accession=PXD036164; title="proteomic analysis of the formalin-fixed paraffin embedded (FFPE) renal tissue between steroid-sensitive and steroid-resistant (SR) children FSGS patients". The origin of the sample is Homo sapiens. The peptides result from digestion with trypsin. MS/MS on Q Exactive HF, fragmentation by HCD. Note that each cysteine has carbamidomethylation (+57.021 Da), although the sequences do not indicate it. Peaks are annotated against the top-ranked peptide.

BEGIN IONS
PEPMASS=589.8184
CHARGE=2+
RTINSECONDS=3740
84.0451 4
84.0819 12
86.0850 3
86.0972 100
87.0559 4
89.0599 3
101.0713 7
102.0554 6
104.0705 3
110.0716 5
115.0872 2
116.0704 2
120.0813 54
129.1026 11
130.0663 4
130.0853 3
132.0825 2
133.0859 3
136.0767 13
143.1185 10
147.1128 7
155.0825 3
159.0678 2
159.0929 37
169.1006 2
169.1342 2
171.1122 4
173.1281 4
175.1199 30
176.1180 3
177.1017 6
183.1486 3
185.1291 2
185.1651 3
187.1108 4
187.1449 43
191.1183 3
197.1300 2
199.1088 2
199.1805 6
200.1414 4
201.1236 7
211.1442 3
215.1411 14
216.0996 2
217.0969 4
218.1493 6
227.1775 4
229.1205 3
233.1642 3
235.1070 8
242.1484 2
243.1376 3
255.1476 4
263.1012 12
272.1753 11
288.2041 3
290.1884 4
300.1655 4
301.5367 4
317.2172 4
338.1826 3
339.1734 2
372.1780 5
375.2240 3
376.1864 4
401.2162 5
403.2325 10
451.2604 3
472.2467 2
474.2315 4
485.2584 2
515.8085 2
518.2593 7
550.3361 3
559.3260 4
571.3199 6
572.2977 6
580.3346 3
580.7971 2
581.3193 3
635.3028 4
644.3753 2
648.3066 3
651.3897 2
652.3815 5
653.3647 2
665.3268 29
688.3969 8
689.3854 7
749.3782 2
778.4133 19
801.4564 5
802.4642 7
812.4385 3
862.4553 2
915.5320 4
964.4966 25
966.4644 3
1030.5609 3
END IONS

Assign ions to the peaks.
y1 175.1199; y3 403.2325; y4 518.2593; y5 665.3268; y6 778.4133; y7 964.4966; b2 215.1411; b3 401.2162; y5-NH3 648.3066; y7-NH3^2 474.2315; b2-H2O 197.1300; a2 187.1449; int. DI-CO 201.1236; int. DI 229.1205; int. LFD 376.1864; imm L/I 86.0972; imm F 120.0813; imm W 159.0929

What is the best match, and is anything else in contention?
TLWLFDIDR [confident, 99%]